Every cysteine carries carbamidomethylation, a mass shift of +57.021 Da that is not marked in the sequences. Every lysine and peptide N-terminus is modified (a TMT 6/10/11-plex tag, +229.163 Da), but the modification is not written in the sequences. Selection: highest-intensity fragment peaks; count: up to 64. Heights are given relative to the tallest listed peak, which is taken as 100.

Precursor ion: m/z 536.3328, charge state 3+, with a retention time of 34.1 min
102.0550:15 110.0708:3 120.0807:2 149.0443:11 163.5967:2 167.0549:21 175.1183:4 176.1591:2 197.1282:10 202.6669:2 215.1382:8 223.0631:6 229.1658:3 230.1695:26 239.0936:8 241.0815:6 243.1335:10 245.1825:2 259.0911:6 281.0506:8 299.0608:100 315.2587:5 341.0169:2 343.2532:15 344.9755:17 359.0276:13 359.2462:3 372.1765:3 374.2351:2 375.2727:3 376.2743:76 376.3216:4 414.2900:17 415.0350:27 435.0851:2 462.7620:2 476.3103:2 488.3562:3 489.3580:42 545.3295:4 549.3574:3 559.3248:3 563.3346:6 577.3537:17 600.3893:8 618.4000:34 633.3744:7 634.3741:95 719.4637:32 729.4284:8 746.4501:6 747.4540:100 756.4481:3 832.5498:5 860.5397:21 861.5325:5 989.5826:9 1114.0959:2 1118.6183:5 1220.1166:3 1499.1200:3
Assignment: LAYGLLEELK (very high, 99%)
Formula: C70[13C]8H129N13[15N]2O20
Precursor mass error: +1.1 ppm
Backbone bonds with an ion: 9 of 9
Taxon: Gallus gallus
Matched peaks: E immonium at 102.0550; int LE-CO at 215.1382; tag ion at 230.1695; int EE-H2O at 241.0815; int LE at 243.1335; y2++ at 245.1825; int EE at 259.0911; a1 at 315.2587; b1 at 343.2532; y1-NH3 at 359.2462; int LEE at 372.1765; y1 at 376.2743; b2 at 414.2900; y2 at 489.3580; a3 at 549.3574; b3 at 577.3537; y3-H2O at 600.3893; y3 at 618.4000; b4 at 634.3741; a5 at 719.4637; y4-H2O at 729.4284; b5 at 747.4540; a6 at 832.5498; b6 at 860.5397; b7 at 989.5826; b8 at 1118.6183

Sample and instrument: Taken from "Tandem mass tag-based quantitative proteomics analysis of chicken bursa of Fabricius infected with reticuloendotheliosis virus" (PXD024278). In terms of species, the sample is from Gallus gallus. Conditions of this sample: strain: specific-pathogen-free chicken; material: bursa of Fabricius; fraction: 5. For digestion, trypsin was used. Spectra were recorded on Q Exactive Plus using HCD fragmentation.